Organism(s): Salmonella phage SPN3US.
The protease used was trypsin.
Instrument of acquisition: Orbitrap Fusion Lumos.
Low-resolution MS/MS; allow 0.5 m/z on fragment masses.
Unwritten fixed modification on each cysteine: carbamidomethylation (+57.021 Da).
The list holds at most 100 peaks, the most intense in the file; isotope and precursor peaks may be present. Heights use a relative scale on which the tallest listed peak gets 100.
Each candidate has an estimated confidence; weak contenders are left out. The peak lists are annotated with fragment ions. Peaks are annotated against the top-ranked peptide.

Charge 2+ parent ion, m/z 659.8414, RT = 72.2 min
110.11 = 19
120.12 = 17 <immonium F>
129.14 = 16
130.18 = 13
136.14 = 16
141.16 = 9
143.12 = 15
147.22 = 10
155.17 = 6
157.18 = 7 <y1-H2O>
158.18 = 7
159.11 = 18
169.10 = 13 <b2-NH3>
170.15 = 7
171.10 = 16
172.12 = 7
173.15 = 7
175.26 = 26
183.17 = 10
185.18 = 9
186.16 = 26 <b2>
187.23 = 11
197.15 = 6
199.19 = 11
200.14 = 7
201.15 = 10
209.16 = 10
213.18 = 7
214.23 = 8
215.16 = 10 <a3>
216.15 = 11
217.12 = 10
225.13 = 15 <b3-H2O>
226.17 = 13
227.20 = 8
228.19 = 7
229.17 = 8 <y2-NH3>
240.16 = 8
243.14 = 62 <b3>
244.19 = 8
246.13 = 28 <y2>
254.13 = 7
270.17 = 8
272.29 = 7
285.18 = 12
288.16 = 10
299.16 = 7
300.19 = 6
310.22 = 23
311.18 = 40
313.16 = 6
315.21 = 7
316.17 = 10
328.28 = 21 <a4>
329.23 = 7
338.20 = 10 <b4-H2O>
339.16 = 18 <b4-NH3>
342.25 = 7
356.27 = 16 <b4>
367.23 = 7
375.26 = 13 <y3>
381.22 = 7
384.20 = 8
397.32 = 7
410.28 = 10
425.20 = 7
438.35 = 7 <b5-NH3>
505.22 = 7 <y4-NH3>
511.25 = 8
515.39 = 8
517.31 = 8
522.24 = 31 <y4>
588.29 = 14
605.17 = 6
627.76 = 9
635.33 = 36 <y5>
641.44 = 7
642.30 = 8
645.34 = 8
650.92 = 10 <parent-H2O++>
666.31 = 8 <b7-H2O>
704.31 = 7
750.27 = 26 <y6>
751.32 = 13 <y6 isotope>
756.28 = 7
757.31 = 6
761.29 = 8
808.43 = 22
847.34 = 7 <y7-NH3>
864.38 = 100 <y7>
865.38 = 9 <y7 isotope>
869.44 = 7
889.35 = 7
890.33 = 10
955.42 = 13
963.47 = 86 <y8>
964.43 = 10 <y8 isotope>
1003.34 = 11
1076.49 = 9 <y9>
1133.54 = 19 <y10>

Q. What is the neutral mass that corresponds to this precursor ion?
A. A neutral mass of 1317.668 Da follows from (m/z − 1.00728) × 2.

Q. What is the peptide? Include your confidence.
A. ANGLVNDIFEAR (99%)

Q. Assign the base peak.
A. m/z 864.38: y7, the last 7 residues (NDIFEAR), charge 1+.

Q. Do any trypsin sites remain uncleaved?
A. No site was missed.

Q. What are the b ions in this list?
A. b2, b3 and b4.